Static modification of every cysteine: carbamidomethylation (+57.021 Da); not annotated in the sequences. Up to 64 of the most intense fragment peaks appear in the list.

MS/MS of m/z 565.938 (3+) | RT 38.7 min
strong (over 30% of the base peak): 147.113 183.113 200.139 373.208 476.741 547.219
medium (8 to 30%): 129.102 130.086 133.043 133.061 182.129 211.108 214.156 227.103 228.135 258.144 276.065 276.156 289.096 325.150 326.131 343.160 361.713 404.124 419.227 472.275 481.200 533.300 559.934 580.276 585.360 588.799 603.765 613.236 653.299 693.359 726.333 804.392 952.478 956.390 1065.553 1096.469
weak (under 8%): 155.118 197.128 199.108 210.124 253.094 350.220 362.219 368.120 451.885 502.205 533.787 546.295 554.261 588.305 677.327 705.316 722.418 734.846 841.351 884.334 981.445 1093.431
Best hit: QVDCQLN(deam)DHIVPEK (0.99)
Modifications: deamidation on N7 | Chemical formula: C71H114N20O26S | Intensity explained: 73% | Bonds covered: 11 of 13 | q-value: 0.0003 | Protein match: Cystatin kininogen-type domain-containing protein (kng1, A0A8P4KQN8) | Protein positions: 209-222 | Protein's organism: Dicentrarchus labrax
Marked peaks:
y1-18	129.10
y1-17	130.09
Imm-C(cam)	133.04
y1	147.11
int VP	197.13
int PE-28	199.11
a2	200.14
b2-18	210.12
b2-17	211.11
int PE	227.10
b2	228.14
int DH	253.09
y2-18	258.14
int DC	276.07
y2	276.16
int CQ	289.10
b3-18	325.15
b3-17	326.13
b3	343.16
int HIV	350.22
y6^2	361.71
int N(deam)DH	368.12
y3	373.21
int DCQ	404.12
y7^2	419.23
y11^3	451.89
y4	472.28
y8^2	476.74
int LN(deam)DH	481.20
b9-18^2	547.22
prec-18^3	559.93
y5	585.36
y10-18^2	588.31
y10-17^2	588.80
b10-18^2	603.77
b5-18	613.24
b11-18^2	653.30
y11^2	677.33
y6	722.42
y12^2	734.85
b7-18	841.35
y8	952.48
y9	1065.55
b9-18	1093.43

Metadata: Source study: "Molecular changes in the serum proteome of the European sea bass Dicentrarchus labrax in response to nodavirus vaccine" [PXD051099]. Sample from Dicentrarchus labrax. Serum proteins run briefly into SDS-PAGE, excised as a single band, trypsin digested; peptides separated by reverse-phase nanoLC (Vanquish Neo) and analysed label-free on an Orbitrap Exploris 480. Experimental condition: material: blood serum. Cleavage enzyme: trypsin. Source instrument: Orbitrap Exploris 480.